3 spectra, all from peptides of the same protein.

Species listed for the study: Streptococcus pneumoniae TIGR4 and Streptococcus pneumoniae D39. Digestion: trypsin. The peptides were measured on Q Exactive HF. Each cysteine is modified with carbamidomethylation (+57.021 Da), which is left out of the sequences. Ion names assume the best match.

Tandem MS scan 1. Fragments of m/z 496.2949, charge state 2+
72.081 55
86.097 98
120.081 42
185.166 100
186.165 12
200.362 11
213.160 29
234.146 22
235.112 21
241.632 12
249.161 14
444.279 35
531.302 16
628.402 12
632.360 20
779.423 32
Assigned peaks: 234.146 y2, 444.279 y4, 632.360 y6, 779.423 y7, 213.160 b2, 185.166 a2, 72.081 imm(V), 86.097 imm(L/I), 120.081 imm(F)
Likeliest peptide: VLFTSPISK (0.99)

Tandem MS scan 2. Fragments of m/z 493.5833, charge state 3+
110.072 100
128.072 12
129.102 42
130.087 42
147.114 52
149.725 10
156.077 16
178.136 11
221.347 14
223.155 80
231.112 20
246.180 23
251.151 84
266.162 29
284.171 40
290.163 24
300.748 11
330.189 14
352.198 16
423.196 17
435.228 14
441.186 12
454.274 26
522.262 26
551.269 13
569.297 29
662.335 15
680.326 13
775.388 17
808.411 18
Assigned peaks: 147.114 y1, 284.171 y2, 454.274 y4, 569.297 y5, 251.151 b2, 352.198 b3, 129.102 y1-H2O, 130.087 y1-NH3, 266.162 y2-H2O, 680.326 y6-NH3, 808.411 y7-NH3, 662.335 y12-H2O^2, 435.228 b4-H2O, 522.262 b5-H2O, 223.155 a2, 423.196 int DGIH, 110.072 imm(H)
Likeliest peptide: HITTSNQQDGIHK (0.99)

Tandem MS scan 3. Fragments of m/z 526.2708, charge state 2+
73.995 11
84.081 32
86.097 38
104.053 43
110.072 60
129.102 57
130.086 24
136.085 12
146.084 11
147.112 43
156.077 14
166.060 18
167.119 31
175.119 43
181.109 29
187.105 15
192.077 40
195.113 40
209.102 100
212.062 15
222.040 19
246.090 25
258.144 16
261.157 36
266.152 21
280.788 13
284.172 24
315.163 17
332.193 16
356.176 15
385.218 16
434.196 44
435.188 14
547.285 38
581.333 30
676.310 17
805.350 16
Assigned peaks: 147.112 y1, 284.172 y2, 385.218 y3, 581.333 y5, 209.102 b2, 356.176 b3, 129.102 y1-H2O, 130.086 y1-NH3, 181.109 a2, 84.081 imm(K-NH3), 110.072 imm(H)
Likeliest peptide: AHFDPVTHK (0.99)

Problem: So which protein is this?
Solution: Cof family protein (SPD_1794, A0A0H2ZP04, Streptococcus pneumoniae).

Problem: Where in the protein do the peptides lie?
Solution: VLFTSPISK (76-84), HITTSNQQDGIHK (259-271), AHFDPVTHK (417-425).

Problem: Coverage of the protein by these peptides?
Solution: Coverage = 31/462 residues = 7%.